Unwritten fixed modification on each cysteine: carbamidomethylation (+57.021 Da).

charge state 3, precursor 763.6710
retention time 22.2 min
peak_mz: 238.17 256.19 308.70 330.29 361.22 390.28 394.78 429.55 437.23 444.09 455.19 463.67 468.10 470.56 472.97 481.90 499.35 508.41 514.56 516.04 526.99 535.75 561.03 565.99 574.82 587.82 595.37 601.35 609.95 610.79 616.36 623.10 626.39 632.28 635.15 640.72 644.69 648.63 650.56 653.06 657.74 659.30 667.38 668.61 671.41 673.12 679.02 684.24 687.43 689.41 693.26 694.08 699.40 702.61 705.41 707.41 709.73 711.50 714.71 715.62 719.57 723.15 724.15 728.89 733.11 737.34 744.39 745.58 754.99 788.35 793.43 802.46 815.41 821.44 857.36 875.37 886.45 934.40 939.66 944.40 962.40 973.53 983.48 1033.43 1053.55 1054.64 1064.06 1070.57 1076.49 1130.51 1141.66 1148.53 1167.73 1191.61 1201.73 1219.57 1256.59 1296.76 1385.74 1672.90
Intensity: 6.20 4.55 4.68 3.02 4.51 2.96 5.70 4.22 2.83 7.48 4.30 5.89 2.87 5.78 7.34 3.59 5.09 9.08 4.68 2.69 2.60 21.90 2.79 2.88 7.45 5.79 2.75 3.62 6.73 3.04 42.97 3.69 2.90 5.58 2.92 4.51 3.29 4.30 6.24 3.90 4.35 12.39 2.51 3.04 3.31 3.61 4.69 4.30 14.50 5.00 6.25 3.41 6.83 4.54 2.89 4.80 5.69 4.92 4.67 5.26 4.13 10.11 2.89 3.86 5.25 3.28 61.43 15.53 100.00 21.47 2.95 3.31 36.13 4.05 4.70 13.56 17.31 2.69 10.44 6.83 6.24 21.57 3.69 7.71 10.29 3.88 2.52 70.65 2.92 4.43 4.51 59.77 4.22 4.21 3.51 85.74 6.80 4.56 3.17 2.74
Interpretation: RGDDGSAESSADAPSAAGAPESAGR (99%)
Formula: C88H141N31O41
Backbone bonds with an ion: 14 of 24
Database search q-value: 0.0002
Observed mass: 2287.991 Da
Fragment ions:
* 390.28 = y4
* 616.36 = y6
* 308.70 = y6²⁺
* 687.43 = y7
* 744.39 = y8
* 815.41 = y9
* 886.45 = y10
* 973.53 = y11
* 1070.57 = y12
* 535.75 = y12²⁺
* 1141.66 = y13
* 1256.59 = y14
* 659.30 = b7
* 788.35 = b8
* 875.37 = b9
* 962.40 = b10
* 1033.43 = b11
* 1148.53 = b12
* 574.82 = b12²⁺
* 1219.57 = b13
* 1053.55 = y12-NH3
* 857.36 = b9-H2O
* 944.40 = b10-H2O
* 508.41 = b11-H2O²⁺
* 1130.51 = b12-H2O
* 745.58 = y8 M+1
* 1054.64 = y12-NH3 M+1

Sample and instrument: Recorded for this sample: run type: fraction series; organism: Candidatus Nanohaloarchaeum antarcticus with Halorubrum lacusprofundi (enrichment co-culture); material: cells (whole cell protein extract); extract: SDS-PAGE gel slice, in-gel trypsin digest; fraction: gel slice 95-175 kDa. The digestion used trypsin. Recorded on Orbitrap Fusion Lumos. MS2 resolution: low (0.5 m/z tolerance).